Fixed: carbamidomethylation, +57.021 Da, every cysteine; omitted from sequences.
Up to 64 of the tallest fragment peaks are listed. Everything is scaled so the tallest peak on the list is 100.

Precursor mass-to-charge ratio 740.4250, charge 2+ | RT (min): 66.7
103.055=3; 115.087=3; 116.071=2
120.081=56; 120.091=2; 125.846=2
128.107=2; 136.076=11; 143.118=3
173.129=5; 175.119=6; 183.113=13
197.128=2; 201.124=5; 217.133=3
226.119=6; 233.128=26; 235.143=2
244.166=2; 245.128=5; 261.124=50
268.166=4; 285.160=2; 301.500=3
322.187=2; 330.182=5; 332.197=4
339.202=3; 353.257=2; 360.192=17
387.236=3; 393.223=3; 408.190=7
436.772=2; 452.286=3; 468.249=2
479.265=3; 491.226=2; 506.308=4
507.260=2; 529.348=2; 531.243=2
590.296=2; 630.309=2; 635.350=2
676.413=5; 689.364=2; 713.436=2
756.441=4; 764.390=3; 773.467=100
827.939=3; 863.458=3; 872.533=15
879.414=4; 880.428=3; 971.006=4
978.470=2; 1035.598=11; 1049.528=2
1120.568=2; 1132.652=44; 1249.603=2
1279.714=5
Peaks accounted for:
- y1, 175.119
- y2, 322.187
- y3, 393.223
- y4, 506.308
- y6, 676.413
- y7, 773.467
- y7++, 387.236
- y8, 872.533
- y8++, 436.772
- y9, 1035.598
- y10, 1132.652
- y11, 1279.714
- b2, 201.124
- y7-NH3, 756.441
- b2-H2O, 183.113
- b3-H2O, 330.182
- b5-H2O, 590.296
- b6-H2O, 689.364
- a2, 173.129
- internal-VP, 197.128
- internal-FP-CO, 217.133
- internal-PY-CO, 233.128
- internal-FP, 245.128
- internal-PY, 261.124
- internal-PGL, 268.166
- internal-LAF, 332.197
- internal-PYV, 360.192
- internal-FPY, 408.190
- internal-PGLLA, 452.286
- internal-FPYV, 507.260
- immonium F, 120.081
- immonium Y, 136.076
Suggested sequence: VTFPYVPGLLAFR (0.99)
Molecular formula: C74H110N16O16
Theoretical neutral mass: 1478.8286 Da
Backbone bonds with an ion: 10 of 12
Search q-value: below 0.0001

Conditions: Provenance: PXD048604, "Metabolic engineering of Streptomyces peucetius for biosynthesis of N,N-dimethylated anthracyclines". Species sampled: Streptomyces peucetius subsp. caesius. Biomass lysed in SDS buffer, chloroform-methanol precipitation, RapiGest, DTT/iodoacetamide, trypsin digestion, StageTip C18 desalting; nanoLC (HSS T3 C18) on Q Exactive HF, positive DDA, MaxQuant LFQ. Protease used: trypsin. Data were collected with HCD fragmentation on Q Exactive HF.